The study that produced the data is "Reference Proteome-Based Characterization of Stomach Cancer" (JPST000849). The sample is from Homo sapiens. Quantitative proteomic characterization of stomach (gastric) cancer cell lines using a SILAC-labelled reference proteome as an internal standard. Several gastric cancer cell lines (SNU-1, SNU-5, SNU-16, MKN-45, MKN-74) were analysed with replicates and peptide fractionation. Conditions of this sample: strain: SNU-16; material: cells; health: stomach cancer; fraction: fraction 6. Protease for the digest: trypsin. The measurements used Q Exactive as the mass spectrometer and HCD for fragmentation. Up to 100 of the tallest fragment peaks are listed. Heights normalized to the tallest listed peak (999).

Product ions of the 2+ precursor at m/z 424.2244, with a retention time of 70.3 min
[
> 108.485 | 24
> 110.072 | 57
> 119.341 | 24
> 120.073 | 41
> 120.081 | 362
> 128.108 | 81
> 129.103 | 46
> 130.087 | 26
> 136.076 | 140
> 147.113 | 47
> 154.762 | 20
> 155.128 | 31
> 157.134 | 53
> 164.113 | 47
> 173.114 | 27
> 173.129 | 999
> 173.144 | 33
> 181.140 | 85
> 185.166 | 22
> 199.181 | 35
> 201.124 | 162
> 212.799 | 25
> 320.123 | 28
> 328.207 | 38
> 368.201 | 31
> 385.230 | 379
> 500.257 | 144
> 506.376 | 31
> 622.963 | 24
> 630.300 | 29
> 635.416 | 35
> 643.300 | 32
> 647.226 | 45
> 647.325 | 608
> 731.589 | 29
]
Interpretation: SIFDGFR[+6.0201] 99%
PTMs: a heavy SILAC label on R7 | Chemical formula: C33[13C]6H56N10O11 | Calculated monoisotopic mass: 846.4331 Da | Precursor mass error: +1.3 ppm | Intensity explained: 76% | Bond coverage: 5 of 6 | Source protein: UBX domain-containing protein 7 (UBXN7, O94888) | Residues: 106-112 | Order not fixed by the main ion series: S1-I2
Fragment ions: a2 173.13 | y5 647.33 | y3 385.23 | immonium F 120.08 | b2 201.12 | y4 500.26 | y1 181.14 | y1-NH3 164.11 | y2 328.21 | y3-NH3 368.20 | y5-NH3 630.30 | int(FDG) 320.12